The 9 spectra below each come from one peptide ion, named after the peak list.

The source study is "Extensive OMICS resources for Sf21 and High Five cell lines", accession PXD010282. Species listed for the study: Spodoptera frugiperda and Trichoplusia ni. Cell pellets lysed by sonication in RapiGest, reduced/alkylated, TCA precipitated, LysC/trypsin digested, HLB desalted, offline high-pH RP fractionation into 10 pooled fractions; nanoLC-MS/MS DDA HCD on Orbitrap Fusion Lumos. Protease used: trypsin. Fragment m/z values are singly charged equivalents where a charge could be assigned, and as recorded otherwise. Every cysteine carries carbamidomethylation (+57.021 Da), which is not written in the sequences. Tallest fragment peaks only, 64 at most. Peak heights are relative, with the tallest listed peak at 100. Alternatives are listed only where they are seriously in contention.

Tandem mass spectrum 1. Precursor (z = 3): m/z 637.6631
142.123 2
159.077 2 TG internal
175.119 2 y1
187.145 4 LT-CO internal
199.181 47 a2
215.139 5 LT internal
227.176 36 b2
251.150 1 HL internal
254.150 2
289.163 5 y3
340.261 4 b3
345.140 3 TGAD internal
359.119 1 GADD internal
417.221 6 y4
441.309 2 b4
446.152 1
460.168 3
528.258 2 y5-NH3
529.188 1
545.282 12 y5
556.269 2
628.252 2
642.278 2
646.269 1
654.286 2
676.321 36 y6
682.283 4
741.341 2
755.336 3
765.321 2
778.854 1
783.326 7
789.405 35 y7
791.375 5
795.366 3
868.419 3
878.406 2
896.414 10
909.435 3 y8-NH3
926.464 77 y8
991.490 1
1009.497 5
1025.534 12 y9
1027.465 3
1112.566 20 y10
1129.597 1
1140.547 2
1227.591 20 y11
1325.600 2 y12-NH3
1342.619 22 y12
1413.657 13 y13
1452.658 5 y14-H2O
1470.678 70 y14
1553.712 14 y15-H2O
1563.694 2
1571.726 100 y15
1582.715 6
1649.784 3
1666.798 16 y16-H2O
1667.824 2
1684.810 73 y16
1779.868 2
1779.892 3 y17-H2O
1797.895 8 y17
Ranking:
* LLLTGADDSVHLMQQGGR: 99%

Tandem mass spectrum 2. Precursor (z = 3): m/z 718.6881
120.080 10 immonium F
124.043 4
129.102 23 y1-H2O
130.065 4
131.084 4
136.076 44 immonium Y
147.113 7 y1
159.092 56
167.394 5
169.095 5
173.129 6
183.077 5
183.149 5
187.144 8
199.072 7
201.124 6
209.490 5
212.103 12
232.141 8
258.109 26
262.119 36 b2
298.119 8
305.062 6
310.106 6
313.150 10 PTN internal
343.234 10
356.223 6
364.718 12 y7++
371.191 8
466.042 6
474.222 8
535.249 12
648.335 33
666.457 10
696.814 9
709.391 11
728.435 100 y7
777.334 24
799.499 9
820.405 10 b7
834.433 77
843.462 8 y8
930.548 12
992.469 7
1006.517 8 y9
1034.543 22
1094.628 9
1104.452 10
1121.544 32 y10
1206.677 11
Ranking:
* FNFPTNVNVDYDPQGLSVK: 90%

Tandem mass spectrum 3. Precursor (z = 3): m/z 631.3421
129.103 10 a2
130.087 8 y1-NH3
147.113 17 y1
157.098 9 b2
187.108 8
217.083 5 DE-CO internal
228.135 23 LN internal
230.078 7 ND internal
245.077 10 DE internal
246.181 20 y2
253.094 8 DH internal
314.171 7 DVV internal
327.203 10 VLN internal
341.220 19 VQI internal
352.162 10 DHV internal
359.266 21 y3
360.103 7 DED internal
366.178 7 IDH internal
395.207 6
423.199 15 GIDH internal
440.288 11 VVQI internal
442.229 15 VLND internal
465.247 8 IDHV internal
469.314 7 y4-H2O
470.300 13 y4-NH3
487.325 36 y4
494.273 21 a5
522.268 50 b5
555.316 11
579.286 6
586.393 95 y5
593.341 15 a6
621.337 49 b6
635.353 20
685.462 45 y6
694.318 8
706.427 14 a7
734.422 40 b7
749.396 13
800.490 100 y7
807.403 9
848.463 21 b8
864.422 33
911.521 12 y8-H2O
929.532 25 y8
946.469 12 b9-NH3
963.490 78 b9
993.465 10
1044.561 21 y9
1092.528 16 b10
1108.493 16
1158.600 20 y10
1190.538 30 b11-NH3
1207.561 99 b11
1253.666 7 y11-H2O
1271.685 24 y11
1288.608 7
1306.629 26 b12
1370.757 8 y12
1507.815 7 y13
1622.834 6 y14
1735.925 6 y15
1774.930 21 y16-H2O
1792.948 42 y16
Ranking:
* VGIDHVLNDEDVVQIVK: 99%

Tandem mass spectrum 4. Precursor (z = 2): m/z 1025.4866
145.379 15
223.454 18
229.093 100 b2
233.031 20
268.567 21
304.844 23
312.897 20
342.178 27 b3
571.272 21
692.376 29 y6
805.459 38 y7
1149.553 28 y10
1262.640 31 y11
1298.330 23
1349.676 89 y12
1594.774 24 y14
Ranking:
* NNLNNMSLNDDLGQNFVK: 90%

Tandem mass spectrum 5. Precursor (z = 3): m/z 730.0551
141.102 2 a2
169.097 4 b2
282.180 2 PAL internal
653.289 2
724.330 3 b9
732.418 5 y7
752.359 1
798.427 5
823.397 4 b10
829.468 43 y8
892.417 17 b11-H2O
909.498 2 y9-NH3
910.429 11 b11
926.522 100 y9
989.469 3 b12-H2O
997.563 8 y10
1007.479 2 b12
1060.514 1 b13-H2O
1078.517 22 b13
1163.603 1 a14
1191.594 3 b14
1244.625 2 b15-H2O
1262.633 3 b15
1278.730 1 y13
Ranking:
* APAGSGPADVSPALAPPGGAFRPK: 90%

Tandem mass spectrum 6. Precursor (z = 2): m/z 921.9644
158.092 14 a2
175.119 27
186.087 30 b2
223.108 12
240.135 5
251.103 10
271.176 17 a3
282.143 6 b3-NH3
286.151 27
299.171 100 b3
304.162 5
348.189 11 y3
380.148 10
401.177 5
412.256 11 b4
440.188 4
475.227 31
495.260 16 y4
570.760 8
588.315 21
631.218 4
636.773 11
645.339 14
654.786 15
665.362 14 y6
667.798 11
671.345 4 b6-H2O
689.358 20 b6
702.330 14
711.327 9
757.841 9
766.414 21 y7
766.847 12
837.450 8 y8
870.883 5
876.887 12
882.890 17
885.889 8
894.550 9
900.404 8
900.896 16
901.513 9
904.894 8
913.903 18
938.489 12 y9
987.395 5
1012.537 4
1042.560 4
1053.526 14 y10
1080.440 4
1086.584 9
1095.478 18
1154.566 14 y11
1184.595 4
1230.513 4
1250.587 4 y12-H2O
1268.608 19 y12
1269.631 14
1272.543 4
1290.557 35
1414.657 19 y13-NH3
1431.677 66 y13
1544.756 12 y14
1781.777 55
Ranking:
* NALIYNTDTATGLFNSK: 99%

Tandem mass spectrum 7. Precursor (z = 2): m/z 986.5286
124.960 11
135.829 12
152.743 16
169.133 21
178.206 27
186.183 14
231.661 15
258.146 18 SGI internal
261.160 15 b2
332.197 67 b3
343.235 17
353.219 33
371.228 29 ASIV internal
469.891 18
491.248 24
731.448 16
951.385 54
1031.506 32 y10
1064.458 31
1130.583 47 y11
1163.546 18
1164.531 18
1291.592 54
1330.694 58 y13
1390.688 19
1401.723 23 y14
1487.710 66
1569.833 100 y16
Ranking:
* IFAAPAASIVNDDAASGILR: 90%

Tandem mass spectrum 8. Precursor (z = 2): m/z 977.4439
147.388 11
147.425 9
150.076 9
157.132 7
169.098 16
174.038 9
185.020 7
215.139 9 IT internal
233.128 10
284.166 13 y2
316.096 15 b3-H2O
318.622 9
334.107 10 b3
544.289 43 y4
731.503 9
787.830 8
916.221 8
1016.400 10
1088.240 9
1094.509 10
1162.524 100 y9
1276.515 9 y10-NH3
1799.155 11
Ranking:
* DMSITLMPNYEDPYHK: 90%

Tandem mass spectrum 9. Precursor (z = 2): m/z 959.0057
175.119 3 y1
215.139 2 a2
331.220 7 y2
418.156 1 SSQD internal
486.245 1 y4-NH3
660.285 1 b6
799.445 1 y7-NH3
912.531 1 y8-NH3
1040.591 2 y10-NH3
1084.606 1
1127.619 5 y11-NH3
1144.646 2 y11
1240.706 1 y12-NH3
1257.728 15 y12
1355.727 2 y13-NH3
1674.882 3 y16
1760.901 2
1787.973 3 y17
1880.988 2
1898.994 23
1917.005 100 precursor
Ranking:
* EISSQDISGALSLIGDRR: 90%